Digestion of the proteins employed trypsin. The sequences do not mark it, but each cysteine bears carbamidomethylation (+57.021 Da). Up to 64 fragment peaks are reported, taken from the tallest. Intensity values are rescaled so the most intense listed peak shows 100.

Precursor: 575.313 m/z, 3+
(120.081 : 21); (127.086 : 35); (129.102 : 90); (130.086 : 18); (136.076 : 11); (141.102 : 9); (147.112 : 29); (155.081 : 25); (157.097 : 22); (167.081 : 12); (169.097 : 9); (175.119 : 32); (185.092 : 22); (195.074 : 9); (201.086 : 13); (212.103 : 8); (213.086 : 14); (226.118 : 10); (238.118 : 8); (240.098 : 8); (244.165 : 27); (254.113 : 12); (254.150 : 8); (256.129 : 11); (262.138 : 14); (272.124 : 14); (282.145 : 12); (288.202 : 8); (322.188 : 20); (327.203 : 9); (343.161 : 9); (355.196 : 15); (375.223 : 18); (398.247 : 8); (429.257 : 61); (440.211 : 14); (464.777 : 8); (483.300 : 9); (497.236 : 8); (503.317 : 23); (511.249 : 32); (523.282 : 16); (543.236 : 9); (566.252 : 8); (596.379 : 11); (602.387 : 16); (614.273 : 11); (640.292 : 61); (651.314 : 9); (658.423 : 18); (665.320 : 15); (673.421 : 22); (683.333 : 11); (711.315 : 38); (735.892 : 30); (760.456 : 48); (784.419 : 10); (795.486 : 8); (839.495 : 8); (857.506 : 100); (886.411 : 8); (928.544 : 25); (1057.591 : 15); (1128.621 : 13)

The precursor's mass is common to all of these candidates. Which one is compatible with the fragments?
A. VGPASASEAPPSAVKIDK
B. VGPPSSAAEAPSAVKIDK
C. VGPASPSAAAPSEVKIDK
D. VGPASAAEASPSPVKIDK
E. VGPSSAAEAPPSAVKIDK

B
In terms of matched b and y ions, the counts are 13 for A, 17 for B, 11 for C, 10 for D and 13 for E.

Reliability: secure
Marked peaks: y1 = 147.112, y2 = 262.138, y3 = 375.223, y4 = 503.317, y5 = 602.387, y6 = 673.421, y7 = 760.456, y8 = 857.506, y8^2 = 429.257, y9 = 928.544, y9^2 = 464.777, y10 = 1057.591, y11 = 1128.621, y15^2 = 735.892, y16^2 = 784.419, y16^3 = 523.282, b2 = 157.097, b3 = 254.150, y1-NH3 = 130.086, y8-H2O = 839.495, a2 = 129.102, internal GP-CO = 127.086, internal AP-CO = 141.102, internal GP = 155.081, internal PS-H2O = 167.081, internal AP = 169.097, internal PS = 185.092, internal AE = 201.086, internal APS-H2O = 238.118, internal PSS-H2O = 254.113, internal APS = 256.129, internal PSS = 272.124, internal PPS = 282.145, internal PSSA = 343.161, internal PSAV = 355.196, internal PPSSA = 440.211, internal PPSSAA = 511.249, internal PSSAAE = 543.236, internal PSAVKI = 596.379